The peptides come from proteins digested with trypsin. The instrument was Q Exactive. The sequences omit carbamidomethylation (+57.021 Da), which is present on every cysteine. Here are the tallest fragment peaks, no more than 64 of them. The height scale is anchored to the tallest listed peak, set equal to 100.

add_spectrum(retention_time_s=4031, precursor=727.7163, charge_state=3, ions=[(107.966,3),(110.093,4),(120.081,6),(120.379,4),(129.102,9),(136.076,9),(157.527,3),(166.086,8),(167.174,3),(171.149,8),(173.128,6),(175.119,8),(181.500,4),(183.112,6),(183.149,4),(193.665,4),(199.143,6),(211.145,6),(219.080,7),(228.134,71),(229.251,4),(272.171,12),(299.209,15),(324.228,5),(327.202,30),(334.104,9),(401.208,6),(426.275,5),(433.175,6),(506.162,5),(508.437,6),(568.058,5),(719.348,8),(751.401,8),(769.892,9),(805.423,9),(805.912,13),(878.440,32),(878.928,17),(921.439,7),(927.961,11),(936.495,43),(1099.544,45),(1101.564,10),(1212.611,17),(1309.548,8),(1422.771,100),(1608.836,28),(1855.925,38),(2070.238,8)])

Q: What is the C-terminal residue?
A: It is arginine (R).

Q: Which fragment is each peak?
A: 175.119 = y1; 272.171 = y2; 751.401 = y6; 936.495 = y8; 1099.544 = y9; 1422.771 = y12; 1608.836 = y14; 878.440 = y15++; 228.134 = b3; 327.202 = b4; 426.275 = b5; 299.209 = a4; 171.149 = int VV-CO; 183.149 = int PL-CO; 199.143 = int VV; 211.145 = int PL; 219.080 = int M(ox)A; 324.228 = int PLL; 334.104 = int M(ox)AD; 433.175 = int VM(ox)AD; 136.076 = immonium Y

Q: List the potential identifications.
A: AGVVVM(ox)ADPLLYGQSTYKPR, near certain

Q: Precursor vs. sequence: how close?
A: The computed m/z is 727.7173; the error is therefore -1.3 ppm.